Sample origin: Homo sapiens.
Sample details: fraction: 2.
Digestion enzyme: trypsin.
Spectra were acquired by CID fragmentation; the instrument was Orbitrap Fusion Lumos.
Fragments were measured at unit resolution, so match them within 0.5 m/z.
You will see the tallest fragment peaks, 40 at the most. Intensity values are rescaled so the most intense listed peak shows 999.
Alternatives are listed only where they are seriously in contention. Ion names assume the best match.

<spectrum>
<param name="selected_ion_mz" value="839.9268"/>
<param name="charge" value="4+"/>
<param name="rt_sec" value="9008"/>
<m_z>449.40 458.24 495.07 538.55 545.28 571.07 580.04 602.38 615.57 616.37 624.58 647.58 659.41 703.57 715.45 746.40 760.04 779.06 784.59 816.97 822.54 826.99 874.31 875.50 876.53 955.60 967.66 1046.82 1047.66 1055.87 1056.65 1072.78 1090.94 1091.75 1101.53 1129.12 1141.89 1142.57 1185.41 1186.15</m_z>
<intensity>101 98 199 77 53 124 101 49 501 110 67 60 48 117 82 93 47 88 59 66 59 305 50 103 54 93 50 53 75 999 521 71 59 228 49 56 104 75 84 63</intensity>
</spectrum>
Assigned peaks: 458.24 y4 | 545.28 y5 | 602.38 b4 | 659.41 y6 | 715.45 b5 | 746.40 y7 | 874.31 y8 | 875.50 b6 | 876.53 b6 iso1 | 1055.87 y20++ | 1090.94 y21++ | 1101.53 y11 | 1141.89 y22++ | 1185.41 y23++
Candidate peptides:
1. (+229.16)-N(+0.98)GSILC(+57.02)LSTAPDLEAEQLLGGLQSNSPEGR | 85%
PTMs: a TMT 6/10/11-plex tag on the N-terminus, deamidation on N1 and carbamidomethylation on C6 | Theoretical neutral mass: 3355.6769 Da | Precursor error: +0.4 ppm | Matched intensity: 36% | Cleavages seen: 13 of 29 | Protein match: Engulfment and cell motility protein 3 (ELMO3, Q96BJ8) | Position in protein: 71-100 | Protein's organism: Homo sapiens | Residues the ladder does not order: N1-I4, P11-L19, G20-L22, P27-R30